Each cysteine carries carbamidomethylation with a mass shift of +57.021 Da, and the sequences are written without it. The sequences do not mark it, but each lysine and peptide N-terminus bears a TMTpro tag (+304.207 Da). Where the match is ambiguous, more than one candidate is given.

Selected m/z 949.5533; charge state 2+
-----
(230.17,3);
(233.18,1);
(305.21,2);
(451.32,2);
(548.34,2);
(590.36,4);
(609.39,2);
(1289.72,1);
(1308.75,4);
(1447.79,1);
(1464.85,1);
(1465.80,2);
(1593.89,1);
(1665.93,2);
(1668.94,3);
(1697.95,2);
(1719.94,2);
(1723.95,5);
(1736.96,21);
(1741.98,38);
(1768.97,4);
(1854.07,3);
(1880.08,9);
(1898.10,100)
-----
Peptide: ERPPFVSTAGTK - 90%
Modified residues: only the fixed ones
Formula: C73[13C]14H142N18[15N]4O24
Calculated monoisotopic mass: 1897.0918 Da
Bonds covered: 4 of 11
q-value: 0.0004
Source protein: Collagen alpha-1(XVIII) chain (COL18A1, A0A9F2WEF8)
Location: 129-140
Species: Python bivittatus
Residues whose order the peaks leave open: P3-A9, G10-T11
Peak identities: tag ion (305.21), y1+ (451.32), b2+ (590.36), y3+ (609.39), b9+ (1289.72), y10+ (1308.75), b11+ (1447.79), y11+ (1464.85), prec+ (1898.10)

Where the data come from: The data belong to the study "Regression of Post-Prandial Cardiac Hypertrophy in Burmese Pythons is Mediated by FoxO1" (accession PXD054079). Material from Python bivittatus was analysed. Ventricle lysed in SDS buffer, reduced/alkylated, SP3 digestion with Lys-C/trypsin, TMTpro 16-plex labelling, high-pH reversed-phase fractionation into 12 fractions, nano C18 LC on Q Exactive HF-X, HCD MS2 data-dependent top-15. Recorded for this sample: material: heart ventricle tissue; mixed: pooled feeding timepoints (TMT multiplex). The peptides come from proteins digested with trypsin. The instrument was Q Exactive HF-X. The software merged each recognised isotope cluster into one peak at charge 1.